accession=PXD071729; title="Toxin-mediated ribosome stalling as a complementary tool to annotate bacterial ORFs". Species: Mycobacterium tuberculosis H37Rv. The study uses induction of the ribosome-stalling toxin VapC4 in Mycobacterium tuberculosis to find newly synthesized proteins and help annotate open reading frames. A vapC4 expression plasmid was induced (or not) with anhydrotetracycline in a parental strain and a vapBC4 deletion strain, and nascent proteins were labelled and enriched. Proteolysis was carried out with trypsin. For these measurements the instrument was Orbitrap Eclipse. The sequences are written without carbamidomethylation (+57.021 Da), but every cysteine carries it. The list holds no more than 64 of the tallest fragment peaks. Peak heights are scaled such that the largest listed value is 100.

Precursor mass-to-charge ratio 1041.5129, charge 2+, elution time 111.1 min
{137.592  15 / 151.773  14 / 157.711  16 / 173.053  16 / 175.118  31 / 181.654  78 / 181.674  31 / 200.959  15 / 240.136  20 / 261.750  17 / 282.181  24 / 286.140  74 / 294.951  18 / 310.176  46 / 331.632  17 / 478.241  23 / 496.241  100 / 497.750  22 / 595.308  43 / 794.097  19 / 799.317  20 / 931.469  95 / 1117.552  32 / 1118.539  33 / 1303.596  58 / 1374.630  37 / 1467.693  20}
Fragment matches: 175.118 y1, 478.241 y4, 931.469 y8, 1303.596 y12, 1374.630 y13, 310.176 b3, 496.241 b5, 595.308 b6, 282.181 a3, 286.140 int. VEG
Top candidate: [Gln->pyro-Glu]-QVVEGVLAGEGEPEQVMTAR, probability 0.90
Modifications: cyclisation to pyroglutamate on the N-terminus; Intensity explained: 57%; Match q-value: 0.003; Organism: Mycobacterium tuberculosis; Order not fixed by the main ion series: Q1-V3, E4-G5, G9-E12, P13-V16, M17-A19